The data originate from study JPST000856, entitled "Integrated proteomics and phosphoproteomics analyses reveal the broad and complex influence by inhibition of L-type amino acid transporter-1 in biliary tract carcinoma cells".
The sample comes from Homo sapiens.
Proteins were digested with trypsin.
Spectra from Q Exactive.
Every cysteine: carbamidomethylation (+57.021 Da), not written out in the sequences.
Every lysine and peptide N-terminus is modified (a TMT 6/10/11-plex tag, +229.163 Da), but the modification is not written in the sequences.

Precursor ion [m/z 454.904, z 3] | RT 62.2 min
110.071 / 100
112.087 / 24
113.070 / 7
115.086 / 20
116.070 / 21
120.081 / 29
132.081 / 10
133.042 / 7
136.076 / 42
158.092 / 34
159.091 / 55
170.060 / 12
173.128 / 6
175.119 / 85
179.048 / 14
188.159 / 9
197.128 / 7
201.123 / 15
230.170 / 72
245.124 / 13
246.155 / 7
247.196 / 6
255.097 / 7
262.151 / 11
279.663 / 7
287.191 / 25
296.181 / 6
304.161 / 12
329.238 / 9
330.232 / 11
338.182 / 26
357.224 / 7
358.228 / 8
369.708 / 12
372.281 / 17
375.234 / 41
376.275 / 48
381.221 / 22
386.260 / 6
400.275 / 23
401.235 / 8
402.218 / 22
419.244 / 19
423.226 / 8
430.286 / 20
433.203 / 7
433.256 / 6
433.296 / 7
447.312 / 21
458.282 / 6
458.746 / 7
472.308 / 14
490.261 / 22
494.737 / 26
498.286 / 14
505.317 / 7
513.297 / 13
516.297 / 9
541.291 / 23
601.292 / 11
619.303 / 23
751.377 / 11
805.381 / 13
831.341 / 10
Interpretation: GDRWEDLSR
Match confidence: 0.99
Close rivals: -
Molecular formula: C55[13C]4H92N17[15N]O19 | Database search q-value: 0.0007 | Source protein: Translation initiation factor eIF2B subunit gamma (EIF2B3, Q9NR50) | Residues: 287-295 | Order not fixed by the main ion series: none
Identified fragments:
mz,ion
175.119,y(1)+
230.170,tag ion
159.091,imm W
375.234,y(3)+
158.092,y(1)-NH3+
494.737,b(6)++
287.191,b(1)+
112.087,imm R-NH3
619.303,y(5)+
541.291,b(3)-NH3+
490.261,y(4)+
402.218,b(2)+
805.381,y(6)+
245.124,y(2)-NH3+
601.292,y(5)-H2O+
262.151,y(2)+
279.663,b(3)++
357.224,y(3)-H2O+